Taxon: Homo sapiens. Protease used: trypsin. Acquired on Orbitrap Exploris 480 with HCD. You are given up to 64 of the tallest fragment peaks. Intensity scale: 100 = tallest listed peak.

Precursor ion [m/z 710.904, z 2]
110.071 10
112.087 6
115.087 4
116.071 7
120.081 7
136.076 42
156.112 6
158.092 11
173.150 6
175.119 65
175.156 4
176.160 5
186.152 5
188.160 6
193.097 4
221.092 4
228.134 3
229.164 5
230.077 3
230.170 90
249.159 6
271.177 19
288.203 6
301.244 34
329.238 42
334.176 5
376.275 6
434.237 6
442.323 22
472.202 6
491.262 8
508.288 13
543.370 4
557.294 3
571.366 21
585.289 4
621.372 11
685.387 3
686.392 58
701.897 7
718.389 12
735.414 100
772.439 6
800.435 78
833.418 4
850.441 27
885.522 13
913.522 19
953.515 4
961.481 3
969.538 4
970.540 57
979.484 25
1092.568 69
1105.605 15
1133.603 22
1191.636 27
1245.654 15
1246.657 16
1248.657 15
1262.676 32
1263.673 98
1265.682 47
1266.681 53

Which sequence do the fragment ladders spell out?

Precursor: m/z 710.904; charge: 2+; neutral mass: 1419.793 Da.

y ions, from the C-terminus, starting at water plus a proton (19.018):
y1 175.119: +156.101 = R
y2 288.203: +113.084 = L/I
y4 508.288: +220.085 = a gap that could be G + Y
y5 621.372: +113.084 = L/I
y6 735.414: +114.042 = N
y7 850.441: +115.027 = D
y8 979.484: +129.043 = E
y9 1092.568: +113.084 = L/I
The gap from the last y ion to the whole peptide (MH+) is 328.23, which corresponds to V with the terminal +229.16

Series: b; read from: N-terminus; start: a proton (1.007):
b1 329.238: +328.231 = V with the terminal +229.16
b2 442.323: +113.085 = L/I
b3 571.366: +129.043 = E
b4 686.392: +115.026 = D
b5 800.435: +114.043 = N
b6 913.522: +113.087 = L/I
b7 970.540: +57.018 = G
b8 1133.603: +163.063 = Y
How far from the last b ion to MH+ minus water? 269.19 = a gap that could be L/I + R

The matched peptide reads (+229.16)-VLEDNIGYLR and has a calculated mass of 1419.792 Da. The masses do not tell L from I, so that choice is not read from the ladders.

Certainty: 99%
Interpreted peaks:
112.087: immonium R-NH3
136.076: immonium Y
158.092: y1-NH3
175.119: y1
193.097: int(GY-CO)
221.092: int(GY)
228.134: int(NI)
230.077: int(DN)
230.170: whole tag
271.177: y2-NH3
288.203: y2
301.244: a1
329.238: b1
334.176: int(IGY)
434.237: y3-NH3
442.323: b2
472.202: int(LEDN)
491.262: y4-NH3
508.288: y4
543.370: a3
571.366: b3
621.372: y5
686.392: b4
701.897: precursor-H2O++
718.389: y6-NH3
735.414: y6
772.439: a5
800.435: b5
833.418: y7-NH3
850.441: y7
885.522: a6
913.522: b6
953.515: b7-NH3
961.481: y8-H2O
970.540: b7
979.484: y8
1092.568: y9
1105.605: a8
1133.603: b8